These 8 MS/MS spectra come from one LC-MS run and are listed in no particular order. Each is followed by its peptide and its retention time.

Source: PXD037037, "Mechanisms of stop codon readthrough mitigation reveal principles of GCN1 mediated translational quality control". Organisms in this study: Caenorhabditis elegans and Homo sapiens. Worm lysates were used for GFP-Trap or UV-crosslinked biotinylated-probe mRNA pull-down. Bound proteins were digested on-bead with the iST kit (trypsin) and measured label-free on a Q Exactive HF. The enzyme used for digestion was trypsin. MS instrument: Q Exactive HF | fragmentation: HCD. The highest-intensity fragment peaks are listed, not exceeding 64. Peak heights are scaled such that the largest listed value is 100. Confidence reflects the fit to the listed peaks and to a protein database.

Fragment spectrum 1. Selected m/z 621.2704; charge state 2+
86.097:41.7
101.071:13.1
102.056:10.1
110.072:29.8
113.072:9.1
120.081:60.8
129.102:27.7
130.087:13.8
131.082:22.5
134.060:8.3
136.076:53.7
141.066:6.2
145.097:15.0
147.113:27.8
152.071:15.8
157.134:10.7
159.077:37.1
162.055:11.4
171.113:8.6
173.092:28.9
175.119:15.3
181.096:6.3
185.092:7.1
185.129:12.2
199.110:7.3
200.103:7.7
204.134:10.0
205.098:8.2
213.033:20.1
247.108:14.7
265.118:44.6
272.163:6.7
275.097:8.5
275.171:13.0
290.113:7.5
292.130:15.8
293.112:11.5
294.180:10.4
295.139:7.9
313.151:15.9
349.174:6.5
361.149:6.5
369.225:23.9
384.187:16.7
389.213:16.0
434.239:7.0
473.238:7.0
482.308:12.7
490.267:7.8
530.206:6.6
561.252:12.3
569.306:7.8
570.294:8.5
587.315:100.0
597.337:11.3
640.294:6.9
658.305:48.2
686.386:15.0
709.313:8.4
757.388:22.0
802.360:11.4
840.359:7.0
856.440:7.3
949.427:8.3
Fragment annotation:
- 102.056: a(1)+
- 120.081: F immonium
- 129.102: y(1)-H2O+
- 130.087: y(1)-NH3+
- 136.076: Y immonium
- 147.113: y(1)+
- 265.118: a(2)+
- 292.130: int FGS
- 293.112: b(2)+
- 349.174: y(3)+
- 561.252: y(5)+
- 640.294: y(6)-H2O+
- 658.305: y(6)+
- 802.360: y(8)+
- 949.427: y(9)+
Peptide candidates:
1. EYFGSPPDSDK [99%]
RT: 51.9 min

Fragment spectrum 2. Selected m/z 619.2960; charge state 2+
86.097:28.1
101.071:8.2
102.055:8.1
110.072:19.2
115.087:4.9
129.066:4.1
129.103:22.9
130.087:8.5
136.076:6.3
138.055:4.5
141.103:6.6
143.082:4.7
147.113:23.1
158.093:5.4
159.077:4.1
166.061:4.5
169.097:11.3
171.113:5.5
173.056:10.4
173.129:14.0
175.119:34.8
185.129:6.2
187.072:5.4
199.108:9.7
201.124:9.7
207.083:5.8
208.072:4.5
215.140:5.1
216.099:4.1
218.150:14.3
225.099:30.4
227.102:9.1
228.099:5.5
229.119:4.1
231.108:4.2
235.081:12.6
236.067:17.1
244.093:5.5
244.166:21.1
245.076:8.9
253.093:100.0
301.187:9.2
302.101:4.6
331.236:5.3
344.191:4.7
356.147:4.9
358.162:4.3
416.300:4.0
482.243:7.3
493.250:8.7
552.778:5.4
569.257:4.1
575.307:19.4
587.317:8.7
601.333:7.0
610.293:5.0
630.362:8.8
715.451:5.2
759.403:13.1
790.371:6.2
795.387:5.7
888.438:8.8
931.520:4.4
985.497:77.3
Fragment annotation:
- 86.097: L/I immonium
- 102.055: E immonium
- 110.072: H immonium
- 115.087: int AA-CO
- 143.082: int AA
- 158.093: y(1)-NH3+
- 175.119: y(1)+
- 185.129: int AI
- 199.108: int PE-CO
- 225.099: a(2)+
- 227.102: int PE
- 235.081: b(2)-H2O+
- 253.093: b(2)+
- 356.147: int PEE
- 493.250: y(9)++
- 552.778: y(10)-H2O++
- 569.257: int PEEAAA
- 610.293: parent-H2O++
- 630.362: y(6)+
- 759.403: y(7)+
- 888.438: y(8)+
- 985.497: y(9)+
Peptide candidates:
1. DHPEEAAAIER [99%]
RT: 31.0 min

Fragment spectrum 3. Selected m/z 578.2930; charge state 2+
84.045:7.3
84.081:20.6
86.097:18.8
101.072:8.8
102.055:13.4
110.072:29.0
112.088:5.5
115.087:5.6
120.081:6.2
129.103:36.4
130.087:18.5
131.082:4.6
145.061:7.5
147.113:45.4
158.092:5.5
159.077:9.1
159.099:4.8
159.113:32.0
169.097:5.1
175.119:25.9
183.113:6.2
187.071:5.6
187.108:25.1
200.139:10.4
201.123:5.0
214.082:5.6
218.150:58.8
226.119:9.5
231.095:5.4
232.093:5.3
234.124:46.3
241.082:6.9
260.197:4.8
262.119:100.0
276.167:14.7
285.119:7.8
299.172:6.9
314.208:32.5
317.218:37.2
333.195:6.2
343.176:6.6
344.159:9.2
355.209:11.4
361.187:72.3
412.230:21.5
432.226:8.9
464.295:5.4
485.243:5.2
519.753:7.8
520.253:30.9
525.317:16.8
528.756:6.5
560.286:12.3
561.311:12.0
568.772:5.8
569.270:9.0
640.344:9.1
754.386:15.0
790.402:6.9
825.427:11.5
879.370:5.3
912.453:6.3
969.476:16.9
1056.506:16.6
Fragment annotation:
- 84.081: K-NH3 immonium
- 86.097: L/I immonium
- 110.072: H immonium
- 129.103: y(1)-H2O+
- 130.087: y(1)-NH3+
- 131.082: int SA-CO
- 145.061: int SG
- 147.113: y(1)+
- 159.077: int SA
- 159.113: a(2)+
- 169.097: b(2)-H2O+
- 187.108: b(2)+
- 200.139: y(2)-H2O+
- 201.123: y(2)-NH3+
- 214.082: int SGS-H2O
- 218.150: y(2)+
- 226.119: b(3)-H2O+
- 232.093: int SGS
- 355.209: y(3)+
- 412.230: y(4)+
- 485.243: y(10)++
- 519.753: y(11)-H2O++
- 525.317: y(5)+
- 528.756: y(11)++
- 640.344: y(6)+
- 754.386: y(7)+
- 825.427: y(8)+
- 912.453: y(9)+
- 969.476: y(10)+
- 1056.506: y(11)+
Peptide candidates:
1. VSGSANDIGHAK [99%]
RT: 14.7 min

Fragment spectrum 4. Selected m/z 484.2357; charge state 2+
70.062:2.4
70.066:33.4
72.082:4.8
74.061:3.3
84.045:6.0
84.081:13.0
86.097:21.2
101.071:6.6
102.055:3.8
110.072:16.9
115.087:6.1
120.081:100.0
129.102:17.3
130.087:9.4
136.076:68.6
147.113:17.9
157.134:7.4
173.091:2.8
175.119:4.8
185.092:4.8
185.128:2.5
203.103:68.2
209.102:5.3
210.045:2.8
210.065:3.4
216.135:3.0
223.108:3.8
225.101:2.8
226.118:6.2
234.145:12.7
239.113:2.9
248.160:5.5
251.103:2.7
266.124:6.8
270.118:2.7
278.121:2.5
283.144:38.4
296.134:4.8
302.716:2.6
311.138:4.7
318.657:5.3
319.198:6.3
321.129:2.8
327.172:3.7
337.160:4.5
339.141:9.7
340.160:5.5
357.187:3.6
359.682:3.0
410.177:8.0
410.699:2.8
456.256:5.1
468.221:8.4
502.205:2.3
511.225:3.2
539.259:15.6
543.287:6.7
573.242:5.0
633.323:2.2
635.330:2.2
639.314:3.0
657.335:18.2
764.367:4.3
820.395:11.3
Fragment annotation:
- 74.061: T immonium
- 84.081: K-NH3 immonium
- 110.072: H immonium
- 120.081: F immonium
- 129.102: y(1)-H2O+
- 130.087: y(1)-NH3+
- 136.076: Y immonium
- 147.113: y(1)+
- 173.091: int AT
- 209.102: int HA
- 248.160: y(2)+
- 283.144: a(2)+
- 296.134: int SHA
- 311.138: b(2)+
- 319.198: y(3)+
- 321.129: int NSH-H2O
- 339.141: int NSH
- 410.177: int NSHA
- 410.699: y(7)++
- 456.256: y(4)+
- 502.205: int YNSH
- 543.287: y(5)+
- 639.314: y(6)-H2O+
- 657.335: y(6)+
- 820.395: y(7)+
Peptide candidates:
1. FYNSHATK [99%]
RT: 11.2 min

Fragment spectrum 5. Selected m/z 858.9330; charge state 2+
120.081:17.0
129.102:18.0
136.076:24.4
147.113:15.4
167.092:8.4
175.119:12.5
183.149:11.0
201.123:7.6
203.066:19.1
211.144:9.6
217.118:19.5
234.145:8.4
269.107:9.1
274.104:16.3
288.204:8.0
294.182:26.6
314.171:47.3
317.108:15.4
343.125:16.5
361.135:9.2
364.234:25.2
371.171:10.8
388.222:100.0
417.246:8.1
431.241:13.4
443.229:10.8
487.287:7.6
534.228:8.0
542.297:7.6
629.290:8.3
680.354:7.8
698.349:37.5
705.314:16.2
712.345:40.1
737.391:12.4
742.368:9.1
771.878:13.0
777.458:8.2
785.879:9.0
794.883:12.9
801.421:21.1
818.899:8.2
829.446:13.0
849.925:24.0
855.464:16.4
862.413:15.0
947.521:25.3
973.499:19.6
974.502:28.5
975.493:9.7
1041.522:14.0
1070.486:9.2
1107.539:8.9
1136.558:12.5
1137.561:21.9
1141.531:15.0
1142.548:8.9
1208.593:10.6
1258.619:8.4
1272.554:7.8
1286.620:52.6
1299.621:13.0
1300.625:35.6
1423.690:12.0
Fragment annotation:
- 120.081: F immonium
- 129.102: y(1)-H2O+
- 147.113: y(1)+
- 201.123: a(2)+
- 294.182: y(2)+
- 431.241: y(3)+
- 629.290: b(5)+
- 680.354: y(12)++
- 712.345: b(13)++
- 742.368: b(6)+
- 785.879: b(14)++
- 801.421: y(14)++
- 849.925: parent-H2O++
- 855.464: b(7)+
- 862.413: y(8)+
- 975.493: y(9)+
- 1041.522: b(9)+
- 1286.620: b(12)+
- 1423.690: b(13)+
Peptide candidates:
1. DLERDLIGETSGHFK [99%]
RT: 104.2 min

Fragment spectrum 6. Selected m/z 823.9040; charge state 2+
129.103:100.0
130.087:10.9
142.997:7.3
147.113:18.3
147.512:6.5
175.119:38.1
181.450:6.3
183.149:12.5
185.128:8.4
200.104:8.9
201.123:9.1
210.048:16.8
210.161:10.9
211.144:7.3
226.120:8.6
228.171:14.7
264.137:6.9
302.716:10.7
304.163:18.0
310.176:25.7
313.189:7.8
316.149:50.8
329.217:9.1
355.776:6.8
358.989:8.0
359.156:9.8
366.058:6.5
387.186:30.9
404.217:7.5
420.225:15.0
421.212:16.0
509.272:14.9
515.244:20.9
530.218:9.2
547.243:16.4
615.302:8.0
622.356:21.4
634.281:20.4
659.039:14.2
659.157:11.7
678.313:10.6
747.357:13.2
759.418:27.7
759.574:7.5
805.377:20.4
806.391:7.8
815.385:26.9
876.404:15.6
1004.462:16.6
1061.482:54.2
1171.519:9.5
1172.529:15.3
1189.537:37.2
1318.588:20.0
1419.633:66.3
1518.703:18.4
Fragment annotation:
- 175.119: y(1)+
- 201.123: int VT
- 210.161: b(2)-H2O+
- 211.144: b(2)-NH3+
- 228.171: b(2)+
- 304.163: y(2)+
- 329.217: b(3)+
- 359.156: int TEQ
- 530.218: y(4)-NH3+
- 547.243: y(4)+
- 634.281: y(5)+
- 747.357: y(6)+
- 815.385: parent-NH3++
- 876.404: y(7)+
- 1004.462: y(8)+
- 1061.482: y(9)+
- 1171.519: y(10)-H2O+
- 1172.529: y(10)-NH3+
- 1189.537: y(10)+
- 1318.588: y(11)+
- 1419.633: y(12)+
- 1518.703: y(13)+
Peptide candidates:
1. KVTEQGQELSNEER [99%]
RT: 25.3 min

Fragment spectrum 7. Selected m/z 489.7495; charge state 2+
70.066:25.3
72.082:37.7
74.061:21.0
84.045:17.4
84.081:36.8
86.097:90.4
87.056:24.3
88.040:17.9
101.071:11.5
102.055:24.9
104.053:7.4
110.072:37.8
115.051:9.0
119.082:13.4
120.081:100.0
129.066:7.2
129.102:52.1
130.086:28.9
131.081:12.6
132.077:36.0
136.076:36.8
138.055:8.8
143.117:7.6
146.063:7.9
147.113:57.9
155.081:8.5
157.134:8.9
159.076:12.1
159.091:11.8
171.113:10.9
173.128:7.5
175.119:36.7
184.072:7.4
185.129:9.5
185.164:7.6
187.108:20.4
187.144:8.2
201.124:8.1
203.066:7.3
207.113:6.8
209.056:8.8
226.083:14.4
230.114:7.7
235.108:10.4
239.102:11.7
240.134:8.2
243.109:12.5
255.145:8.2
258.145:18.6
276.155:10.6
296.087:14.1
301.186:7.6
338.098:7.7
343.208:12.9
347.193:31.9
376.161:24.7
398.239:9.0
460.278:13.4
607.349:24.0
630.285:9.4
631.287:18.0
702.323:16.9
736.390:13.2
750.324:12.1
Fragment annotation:
- 84.045: E-H2O immonium
- 84.081: K-NH3 immonium
- 86.097: L/I immonium
- 87.056: a(1)+
- 101.071: Q immonium
- 102.055: E immonium
- 120.081: F immonium
- 129.102: y(1)-H2O+
- 130.086: y(1)-NH3+
- 147.113: y(1)+
- 226.083: b(2)-NH3+
- 243.109: b(2)+
- 258.145: y(2)-H2O+
- 276.155: y(2)+
- 347.193: y(3)+
- 460.278: y(4)+
- 607.349: y(5)+
- 736.390: y(6)+
Peptide candidates:
1. NQEFLAEK [99%]
RT: 43.4 min

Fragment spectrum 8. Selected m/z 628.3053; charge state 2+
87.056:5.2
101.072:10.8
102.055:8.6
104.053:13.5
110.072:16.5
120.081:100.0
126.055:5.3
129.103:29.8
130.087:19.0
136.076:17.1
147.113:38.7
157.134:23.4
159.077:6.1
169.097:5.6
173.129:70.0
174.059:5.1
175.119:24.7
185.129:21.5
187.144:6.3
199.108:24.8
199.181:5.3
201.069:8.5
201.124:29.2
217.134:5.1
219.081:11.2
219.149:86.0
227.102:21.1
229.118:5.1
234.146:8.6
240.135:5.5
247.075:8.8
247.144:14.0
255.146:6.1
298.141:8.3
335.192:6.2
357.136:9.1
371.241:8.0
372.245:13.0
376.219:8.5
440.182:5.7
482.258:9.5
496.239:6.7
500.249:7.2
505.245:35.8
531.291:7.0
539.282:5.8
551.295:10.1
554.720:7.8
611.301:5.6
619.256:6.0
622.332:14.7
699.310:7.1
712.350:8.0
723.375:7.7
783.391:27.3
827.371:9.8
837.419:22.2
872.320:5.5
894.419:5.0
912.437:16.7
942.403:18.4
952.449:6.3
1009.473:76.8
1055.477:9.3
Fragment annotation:
- 87.056: N immonium
- 120.081: F immonium
- 136.076: Y immonium
- 175.119: y(1)+
- 219.149: a(2)+
- 247.144: b(2)+
- 496.239: y(9)-H2O++
- 505.245: y(9)++
- 551.295: y(4)+
- 622.332: y(5)+
- 723.375: y(6)+
- 837.419: y(7)+
- 952.449: y(8)+
- 1009.473: y(9)+
Peptide candidates:
1. FVGDNTAYNVR [90%]
RT: 61.1 min